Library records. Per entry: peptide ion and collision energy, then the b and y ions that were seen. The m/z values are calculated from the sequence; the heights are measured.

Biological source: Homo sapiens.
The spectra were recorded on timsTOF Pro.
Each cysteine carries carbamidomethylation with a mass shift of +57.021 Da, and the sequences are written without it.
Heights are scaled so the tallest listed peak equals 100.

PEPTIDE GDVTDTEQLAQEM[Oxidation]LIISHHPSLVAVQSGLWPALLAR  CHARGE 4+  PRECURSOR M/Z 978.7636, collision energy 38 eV
320.711, 48% y6^2 / 359.240, 4% y3 / 373.172, 11% b4 / 413.750, 28% y7^2 / 472.324, 22% y4 / 488.199, 5% b5 / 498.803, 24% y9^2 / 542.319, 39% y10^2
543.361, 23% y5 / 589.246, 31% b6 / 606.348, 20% y11^2 / 640.414, 100% y6 / 655.883, 25% y12^2 / 718.289, 19% b7 / 826.493, 34% y7 / 846.348, 16% b8
889.520, 25% y17^2 / 939.577, 10% y8 / 959.432, 19% b9 / 996.599, 22% y9 / 1068.007, 18% b19^2 / 1070.095, 19% y20^2 / 1083.631, 24% y10 / 1126.637, 28% y21^2
1158.527, 8% b11 / 1216.592, 28% b22^2 / 1287.570, 21% b12 / 1310.758, 23% y12 / 1351.179, 4% b25^2 / 1458.724, 28% b27^2 / 1487.235, 10% b28^2 / 1543.777, 29% b29^2
1636.816, 9% b30^2

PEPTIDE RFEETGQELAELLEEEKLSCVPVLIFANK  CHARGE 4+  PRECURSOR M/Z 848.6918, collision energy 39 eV
261.156, 19% y2 / 304.177, 26% b2 / 332.158, 41% b5^2 / 332.193, 23% y3 / 353.218, 25% y6^2 / 433.219, 33% b3 / 451.279, 100% y8^2 / 479.261, 43% y4
489.220, 67% b8^2 / 545.762, 20% b9^2 / 562.262, 16% b4 / 580.828, 27% y10^2 / 581.280, 27% b10^2 / 592.345, 27% y5 / 645.802, 27% b11^2 / 663.310, 16% b5
702.344, 27% b12^2 / 705.429, 46% y6 / 720.331, 24% b6 / 758.886, 8% b13^2 / 804.498, 10% y7 / 823.407, 19% b14^2 / 848.390, 21% b7 / 873.977, 25% y15^2
887.928, 19% b15^2 / 901.551, 51% y8 / 938.498, 41% y16^2 / 952.450, 22% b16^2 / 977.432, 33% b8 / 995.040, 37% y17^2 / 1000.619, 21% y9 / 1051.582, 31% y18^2
1073.039, 27% b18^2 / 1090.516, 10% b9 / 1116.103, 26% y19^2 / 1116.555, 26% b19^2 / 1151.622, 26% y20^2 / 1160.650, 22% y10 / 1161.553, 15% b10 / 1196.570, 9% b20^2
1208.164, 17% y21^2 / 1246.105, 37% b21^2 / 1247.682, 9% y11 / 1272.685, 16% y22^2 / 1290.596, 10% b11 / 1294.631, 5% b22^2 / 1360.766, 19% y12 / 1403.680, 12% b12

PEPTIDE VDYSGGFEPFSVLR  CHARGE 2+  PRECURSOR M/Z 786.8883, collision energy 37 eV
215.103, 9% b2 / 288.203, 24% y2 / 378.166, 19% b3 / 387.271, 13% y3 / 465.198, 23% b4 / 474.303, 13% y4 / 522.219, 6% b5 / 579.241, 6% b6
621.372, 11% y5 / 718.425, 100% y6 / 726.309, 23% b7 / 847.467, 42% y7 / 855.352, 7% b8 / 994.536, 20% y8 / 1051.557, 17% y9 / 1099.473, 10% b10
1108.579, 25% y10 / 1195.611, 23% y11 / 1358.674, 14% y12 / 1473.701, 10% y13

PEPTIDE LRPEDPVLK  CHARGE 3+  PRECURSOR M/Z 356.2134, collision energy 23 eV
260.197, 97% y2 / 359.265, 100% y3 / 367.245, 38% b3 / 496.288, 38% b4 / 611.315, 85% b5 / 700.388, 67% y6

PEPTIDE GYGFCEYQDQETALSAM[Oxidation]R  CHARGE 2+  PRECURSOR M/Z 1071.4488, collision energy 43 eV
278.114, 44% b3 / 322.154, 52% y2 / 393.191, 52% y3 / 425.182, 41% b4 / 480.223, 99% y4 / 585.213, 33% b5 / 593.308, 66% y5 / 664.345, 100% y6
714.255, 51% b6 / 765.392, 19% y7 / 877.319, 39% b7 / 894.435, 9% y8 / 1005.377, 17% b8 / 1022.494, 34% y9 / 1137.521, 40% y10 / 1248.463, 25% b10
1265.579, 23% y11 / 1428.642, 34% y12 / 1478.553, 37% b12 / 1557.685, 39% y13

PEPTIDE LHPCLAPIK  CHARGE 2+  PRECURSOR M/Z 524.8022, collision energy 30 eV
251.150, 81% b2 / 260.197, 35% y2 / 357.250, 68% y3 / 428.287, 49% y4 / 508.234, 65% b4 / 541.371, 41% y5 / 621.318, 21% b5 / 692.355, 26% b6
701.401, 50% y6 / 789.408, 43% b7 / 798.454, 100% y7 / 935.513, 12% y8

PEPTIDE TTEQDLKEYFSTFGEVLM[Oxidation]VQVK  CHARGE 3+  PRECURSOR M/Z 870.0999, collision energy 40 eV
246.181, 37% y2 / 332.145, 19% b3 / 374.240, 55% y3 / 416.752, 19% y7^2 / 460.204, 39% b4 / 473.230, 36% b8^2 / 473.308, 42% y4 / 575.231, 23% b5
583.318, 31% y10^2 / 620.344, 42% y5 / 628.296, 33% b10^2 / 633.842, 18% y11^2 / 671.812, 46% b11^2 / 677.358, 20% y12^2 / 688.315, 46% b6 / 722.336, 41% b12^2
733.428, 100% y6 / 795.870, 56% b13^2 / 816.410, 11% b7 / 824.380, 40% b14^2 / 832.496, 52% y7 / 888.902, 17% b15^2 / 938.436, 21% b16^2 / 945.452, 20% b8
960.992, 22% y16^2 / 961.539, 24% y8 / 1017.534, 33% y17^2 / 1018.560, 81% y9 / 1068.496, 16% b18^2 / 1075.048, 47% y18^2 / 1108.516, 13% b9 / 1139.077, 33% y19^2
1165.629, 22% y10 / 1203.599, 19% y20^2 / 1255.584, 13% b10 / 1266.676, 10% y11 / 1342.616, 15% b11 / 1353.708, 28% y12